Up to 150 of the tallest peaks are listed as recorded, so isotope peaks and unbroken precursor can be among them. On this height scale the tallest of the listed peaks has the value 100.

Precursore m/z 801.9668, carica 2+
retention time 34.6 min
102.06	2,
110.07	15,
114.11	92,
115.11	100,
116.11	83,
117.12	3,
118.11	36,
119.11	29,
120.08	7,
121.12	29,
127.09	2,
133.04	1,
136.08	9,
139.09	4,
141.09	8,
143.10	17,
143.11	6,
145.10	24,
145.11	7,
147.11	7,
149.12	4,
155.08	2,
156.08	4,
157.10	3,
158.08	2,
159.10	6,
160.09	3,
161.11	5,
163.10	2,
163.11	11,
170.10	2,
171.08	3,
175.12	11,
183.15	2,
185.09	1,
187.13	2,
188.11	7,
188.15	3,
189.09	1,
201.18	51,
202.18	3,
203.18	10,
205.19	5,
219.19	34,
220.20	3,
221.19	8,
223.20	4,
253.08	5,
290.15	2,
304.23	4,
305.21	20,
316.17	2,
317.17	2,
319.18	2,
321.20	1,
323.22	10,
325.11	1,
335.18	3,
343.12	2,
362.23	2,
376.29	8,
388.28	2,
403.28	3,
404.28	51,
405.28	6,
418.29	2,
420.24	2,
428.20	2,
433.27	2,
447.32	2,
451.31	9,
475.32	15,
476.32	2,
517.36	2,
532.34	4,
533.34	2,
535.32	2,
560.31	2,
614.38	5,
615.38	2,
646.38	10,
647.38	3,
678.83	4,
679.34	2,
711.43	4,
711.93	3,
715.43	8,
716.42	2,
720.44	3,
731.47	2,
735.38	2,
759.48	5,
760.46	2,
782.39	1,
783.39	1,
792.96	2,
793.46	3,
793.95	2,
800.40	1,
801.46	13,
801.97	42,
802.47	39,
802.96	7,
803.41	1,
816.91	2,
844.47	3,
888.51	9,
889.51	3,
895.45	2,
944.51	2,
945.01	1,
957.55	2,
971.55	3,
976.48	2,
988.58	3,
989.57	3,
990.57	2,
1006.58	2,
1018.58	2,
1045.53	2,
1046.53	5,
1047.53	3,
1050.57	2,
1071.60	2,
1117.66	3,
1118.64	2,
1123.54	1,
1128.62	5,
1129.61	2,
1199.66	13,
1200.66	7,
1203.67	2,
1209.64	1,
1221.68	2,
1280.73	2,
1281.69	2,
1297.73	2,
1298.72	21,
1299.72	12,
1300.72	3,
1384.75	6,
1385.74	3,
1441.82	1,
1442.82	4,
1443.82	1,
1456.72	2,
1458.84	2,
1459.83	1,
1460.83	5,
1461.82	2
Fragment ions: 614.38 = y2, 715.43 = y3, 844.47 = y4, 957.55 = y5, 1071.60 = y6, 1128.62 = y7, 1199.66 = y8, 404.28 = b1, 475.32 = b2, 532.34 = b3, 646.38 = b4, 888.51 = b6, 711.43 = b8^2, 971.55 = b7-18, 376.29 = a1, 447.32 = a2, 792.96 = precursor-18^2, 793.46 = precursor-17^2, 801.97 = precursor^2, 102.06 = imm(E), 136.08 = imm(Y), 114.11 = reporter, 115.11 = reporter, 116.11 = reporter, 117.12 = reporter, 118.11 = reporter, 119.11 = reporter, 121.12 = reporter, 405.28 = b1 13C, 476.32 = b2 13C, 533.34 = b3 13C, 615.38 = y2 13C, 647.38 = b4 13C, 711.93 = b8^2 13C, 802.47 = precursor^2 13C, 889.51 = b6 13C, 1129.61 = y7 13C, 1200.66 = y8 13C
Peptide: (itraq8)-VAGNLETK(itraq8)Y
Reliability: 99%
Molecular formula: C58[13C]14H119N17[15N]2O21 | Precursor mass error: -3.0 ppm | Share of listed intensity explained: 55% | Bond coverage: 8 of 8 | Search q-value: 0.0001 | Source protein: Voltage-dependent anion-selective channel (C7M84_004204, A0A423TL51) | Protein positions: 53-61 | Taxon: Penaeus vannamei | Termini: one end was not made by the enzyme

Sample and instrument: The sample under study is from Penaeus vannamei. Sample details: material: hepatopancreas; treatment: white spot syndrome virus infection; time: 12 h post infection. The digestion used trypsin. Recorded on Q Exactive HF.